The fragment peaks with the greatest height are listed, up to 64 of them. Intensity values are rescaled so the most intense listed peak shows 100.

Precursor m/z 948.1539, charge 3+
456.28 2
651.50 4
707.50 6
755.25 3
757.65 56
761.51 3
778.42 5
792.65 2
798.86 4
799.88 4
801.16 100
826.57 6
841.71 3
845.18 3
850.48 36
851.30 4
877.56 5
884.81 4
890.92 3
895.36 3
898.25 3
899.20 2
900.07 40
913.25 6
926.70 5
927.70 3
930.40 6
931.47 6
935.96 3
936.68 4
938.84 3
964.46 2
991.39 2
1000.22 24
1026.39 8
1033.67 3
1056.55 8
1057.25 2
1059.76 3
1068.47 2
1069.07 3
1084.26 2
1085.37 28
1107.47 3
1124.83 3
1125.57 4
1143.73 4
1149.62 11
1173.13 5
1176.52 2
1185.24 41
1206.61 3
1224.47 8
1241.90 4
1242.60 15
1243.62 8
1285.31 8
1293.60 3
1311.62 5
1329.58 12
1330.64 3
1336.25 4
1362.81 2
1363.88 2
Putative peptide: TATSLAEGLSLVVSPDSIHSVAPENEGR(+6)
Reliability: 99%
PTMs: a heavy SILAC label on R28; Monoisotopic mass: 2841.4452 Da; Cleavages seen: 16 of 27; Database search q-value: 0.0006; Protein: Transmembrane protein 43 (Tmem43, Q9DBS1); Protein's organism: Mus musculus; Precursor neutral mass: 2841.440 Da; Order not fixed by the main ion series: T1-T3, P15-H19, P23-R28
Assignments:
456.28	b5-H2O
707.50	y6
757.65	y14++
778.42	y7
801.16	y15++
850.48	y16++
877.56	y8
900.07	y17++
931.47	b10
964.46	y9
1000.22	y19++
1056.55	y20++
1085.37	y21++
1143.73	b12
1149.62	y22++
1185.24	y23++
1241.90	y24++
1242.60	b13
1243.62	b13 isotope
1285.31	y25++
1329.58	b14
1330.64	b14 isotope

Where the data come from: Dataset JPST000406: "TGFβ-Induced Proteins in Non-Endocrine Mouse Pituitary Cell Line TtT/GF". The analysed material came from Mus musculus. Proteolysis was carried out with trypsin. Analysis was carried out on LTQ Orbitrap. Fragments were measured at unit resolution, so match them within 0.5 m/z.